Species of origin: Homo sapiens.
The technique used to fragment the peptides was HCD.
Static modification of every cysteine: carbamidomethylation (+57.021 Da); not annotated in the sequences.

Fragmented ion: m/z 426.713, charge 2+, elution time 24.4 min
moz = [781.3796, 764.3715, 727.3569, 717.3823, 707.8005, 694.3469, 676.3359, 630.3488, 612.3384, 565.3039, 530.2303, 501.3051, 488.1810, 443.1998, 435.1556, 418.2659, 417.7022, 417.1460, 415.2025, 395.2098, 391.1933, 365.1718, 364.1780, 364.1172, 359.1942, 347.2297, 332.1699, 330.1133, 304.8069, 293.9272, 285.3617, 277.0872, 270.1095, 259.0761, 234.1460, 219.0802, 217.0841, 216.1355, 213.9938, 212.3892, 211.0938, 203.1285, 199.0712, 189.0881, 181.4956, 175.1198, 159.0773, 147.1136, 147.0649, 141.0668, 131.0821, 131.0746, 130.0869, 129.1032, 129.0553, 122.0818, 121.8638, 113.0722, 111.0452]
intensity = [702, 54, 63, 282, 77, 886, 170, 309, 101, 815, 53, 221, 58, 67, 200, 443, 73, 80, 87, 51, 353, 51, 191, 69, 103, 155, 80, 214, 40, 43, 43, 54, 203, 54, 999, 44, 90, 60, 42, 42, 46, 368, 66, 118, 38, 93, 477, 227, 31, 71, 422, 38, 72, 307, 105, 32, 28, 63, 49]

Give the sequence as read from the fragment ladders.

The uncharged mass of the precursor at m/z 426.713 (2+) is 851.411 Da.

y ladder, starting at 19.018 for water plus a proton, read from the C-terminus:
y1 147.1136: +128.0958 = K
y2 234.1460: +87.0324 = S
y3 347.2297: +113.0837 = L/I
y4 418.2659: +71.0362 = A
y5 565.3039: +147.0380 = M(+15.99)
y6 694.3469: +129.0430 = E
y7 781.3796: +87.0327 = S
From the end of the y ladder to the whole peptide (MH+): 71.04 = A

Reading from the N-terminal end, the b series starts at a proton (1.007):
b2 159.0773: +158.0700 = maybe A + S, or G + T; order not shown
b4 435.1556: +276.0783 = maybe E + M(+15.99); order not shown

We match the spectrum to ASEM[+15.9949]AISK, calculated mass 851.406 Da. Telling L from I takes more than these masses.

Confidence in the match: high
Fragment ions:
  147.1136 y1 +K
  234.1460 y2 +S
  347.2297 y3 +I
  418.2659 y4 +A
  565.3039 y5 +M[+15.9949]
  694.3469 y6 +E
  781.3796 y7 +S
  391.1933 y7^2
  159.0773 b2 +AS
  435.1556 b4 +EM[+15.9949]
  129.1032 y1-H2O
  130.0869 y1-NH3
  216.1355 y2-H2O
  501.3051 y5-CH4SO
  630.3488 y6-CH4SO
  676.3359 y6-H2O
  717.3823 y7-CH4SO
  359.1942 y7-CH4SO^2
  141.0668 b2-H2O
  270.1095 b3-H2O
  417.1460 b4-H2O
  488.1810 b5-H2O
  131.0821 a2
  417.7022 precursor-H2O^2
  189.0881 internal-SE-CO
  199.0712 internal-SE-H2O
  217.0841 internal-SE
  219.0802 internal-M[+15.9949]A
  259.0761 internal-EM[+15.9949]-H2O
  277.0872 internal-EM[+15.9949]
  364.1172 internal-SEM[+15.9949]